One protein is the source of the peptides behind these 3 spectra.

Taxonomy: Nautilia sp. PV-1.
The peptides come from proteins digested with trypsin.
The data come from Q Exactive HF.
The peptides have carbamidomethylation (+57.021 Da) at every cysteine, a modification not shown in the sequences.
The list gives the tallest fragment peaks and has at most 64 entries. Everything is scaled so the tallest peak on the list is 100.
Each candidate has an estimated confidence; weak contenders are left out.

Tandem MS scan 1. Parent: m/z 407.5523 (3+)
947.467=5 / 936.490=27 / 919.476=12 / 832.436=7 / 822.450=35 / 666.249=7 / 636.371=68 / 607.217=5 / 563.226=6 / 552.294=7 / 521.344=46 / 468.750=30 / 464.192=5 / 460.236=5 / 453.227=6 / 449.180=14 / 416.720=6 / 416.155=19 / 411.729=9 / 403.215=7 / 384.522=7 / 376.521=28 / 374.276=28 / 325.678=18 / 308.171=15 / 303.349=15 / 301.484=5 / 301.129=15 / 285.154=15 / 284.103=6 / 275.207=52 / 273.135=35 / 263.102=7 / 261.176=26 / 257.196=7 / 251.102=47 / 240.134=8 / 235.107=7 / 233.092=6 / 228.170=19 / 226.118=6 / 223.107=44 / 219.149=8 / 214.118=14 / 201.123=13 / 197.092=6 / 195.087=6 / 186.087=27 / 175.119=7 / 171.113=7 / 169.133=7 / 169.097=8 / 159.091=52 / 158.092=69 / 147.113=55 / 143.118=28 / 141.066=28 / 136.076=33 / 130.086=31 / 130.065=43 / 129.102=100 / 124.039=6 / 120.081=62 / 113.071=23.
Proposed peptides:
1) NAVNWDFVKK (high, 99%)
Annotation: 147.113 is y1+; 275.207 is y2+; 374.276 is y3+; 521.344 is y4+; 261.176 is y4++; 636.371 is y5+; 822.450 is y6+; 411.729 is y6++; 936.490 is y7+; 468.750 is y7++; 186.087 is b2+; 285.154 is b3+; 129.102 is y1-H2O+; 130.086 is y1-NH3+; 257.196 is y2-H2O+; 403.215 is y6-NH3++; 460.236 is y7-NH3++; 158.092 is a2+; 143.118 is int AV-CO; 171.113 is int AV; 214.118 is int VN; 228.170 is int VK; 235.107 is int DF-CO; 263.102 is int DF; 273.135 is int NW-CO; 301.129 is int NW; 416.155 is int NWD; 449.180 is int WDF; 563.226 is int NWDF; 120.081 is Imm-F; 159.091 is Imm-W

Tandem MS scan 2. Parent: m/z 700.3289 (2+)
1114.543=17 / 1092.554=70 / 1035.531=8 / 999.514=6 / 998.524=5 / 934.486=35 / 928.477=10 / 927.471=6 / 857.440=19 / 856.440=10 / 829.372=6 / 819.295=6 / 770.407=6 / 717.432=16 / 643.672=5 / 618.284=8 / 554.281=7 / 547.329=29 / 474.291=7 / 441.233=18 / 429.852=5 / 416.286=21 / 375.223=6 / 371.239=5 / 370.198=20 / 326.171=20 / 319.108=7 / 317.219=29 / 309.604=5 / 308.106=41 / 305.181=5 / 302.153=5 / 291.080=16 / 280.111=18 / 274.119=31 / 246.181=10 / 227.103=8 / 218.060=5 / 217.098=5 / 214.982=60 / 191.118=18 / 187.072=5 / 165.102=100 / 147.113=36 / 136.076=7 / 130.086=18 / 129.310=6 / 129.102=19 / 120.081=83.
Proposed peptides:
1) FCGTGCGIMVAVK (high, 99%)
Annotation: 147.113 is y1+; 246.181 is y2+; 317.219 is y3+; 416.286 is y4+; 547.329 is y5+; 717.432 is y7+; 934.486 is y9+; 1035.531 is y10+; 1092.554 is y11+; 308.106 is b2+; 129.102 is y1-H2O+; 130.086 is y1-NH3+; 618.284 is y12-NH3++; 280.111 is a2+; 218.060 is int CG; 302.153 is int GIM; 319.108 is int CGT; 120.081 is Imm-F

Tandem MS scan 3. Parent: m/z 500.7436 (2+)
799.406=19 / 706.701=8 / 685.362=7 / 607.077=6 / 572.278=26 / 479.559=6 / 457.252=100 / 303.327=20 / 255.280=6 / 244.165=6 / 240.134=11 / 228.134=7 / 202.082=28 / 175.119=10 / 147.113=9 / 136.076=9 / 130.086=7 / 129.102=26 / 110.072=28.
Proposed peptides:
1) SNNIDPNAR (high, 99%)
Annotation: 175.119 is y1+; 457.252 is y4+; 572.278 is y5+; 685.362 is y6+; 799.406 is y7+; 202.082 is b2+; 228.134 is int NI

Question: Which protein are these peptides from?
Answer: Periplasmic nitrate reductase (napA, B9L8L4, Nautilia profundicola).

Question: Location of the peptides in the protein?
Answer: FCGTGCGIMVAVK (49-61), SNNIDPNAR (171-179), NAVNWDFVKK (282-291).

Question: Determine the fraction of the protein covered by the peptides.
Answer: 32 out of 937 residues (3%).